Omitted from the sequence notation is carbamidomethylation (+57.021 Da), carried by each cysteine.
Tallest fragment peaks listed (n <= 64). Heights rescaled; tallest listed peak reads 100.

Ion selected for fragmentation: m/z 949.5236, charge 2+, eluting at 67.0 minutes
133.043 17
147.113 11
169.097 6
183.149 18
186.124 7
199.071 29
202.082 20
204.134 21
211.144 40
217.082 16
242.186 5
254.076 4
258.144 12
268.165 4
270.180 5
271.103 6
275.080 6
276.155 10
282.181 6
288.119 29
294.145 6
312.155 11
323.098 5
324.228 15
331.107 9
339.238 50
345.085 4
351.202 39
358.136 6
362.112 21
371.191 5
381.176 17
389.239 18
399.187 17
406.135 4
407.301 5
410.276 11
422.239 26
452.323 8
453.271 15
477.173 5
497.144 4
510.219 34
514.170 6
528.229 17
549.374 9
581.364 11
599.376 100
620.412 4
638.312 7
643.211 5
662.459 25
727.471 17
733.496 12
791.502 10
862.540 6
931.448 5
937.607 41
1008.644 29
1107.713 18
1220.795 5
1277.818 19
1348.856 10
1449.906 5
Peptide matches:
1. SNCSTAGLVAPLKPLIEK, 0.99
Modified residues: only the fixed ones; Precursor mass error: -0.9 ppm; Bond coverage: 14 of 17; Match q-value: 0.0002; From protein: Aspartate-semialdehyde dehydrogenase (HOM2, P13663); Location: 154-171; Measured neutral mass: 1897.033 Da; Specificity: one end was not made by the enzyme
Interpreted peaks: 147.113 [y1 +K], 276.155 [y2 +E], 389.239 [y3 +I], 599.376 [y5 +PL], 727.471 [y6 +K], 937.607 [y8 +PL], 1008.644 [y9 +A], 1107.713 [y10 +V], 1220.795 [y11 +L], 1277.818 [y12 +G], 1348.856 [y13 +A], 1449.906 [y14 +T], 202.082 [b2 +SN], 362.112 [b3 +C], 258.144 [y2-H2O], 581.364 [y5-H2O], 345.085 [b3-NH3], 268.165 [internal VAP], 270.180 [internal GLV], 282.181 [internal APL], 324.228 [internal PLI], 339.238 [internal PLK], 410.276 [internal APLK], 452.323 [internal LKPL], 453.271 [internal PLIE], 549.374 [internal PLKPL], 662.459 [internal PLKPLI], 133.043 [immonium C(cam)]

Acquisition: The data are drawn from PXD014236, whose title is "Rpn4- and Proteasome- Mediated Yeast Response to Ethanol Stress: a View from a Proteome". The sample originates from Saccharomyces cerevisiae. Peptides were produced with trypsin as the protease. Measurements were performed with Q Exactive HF as the instrument.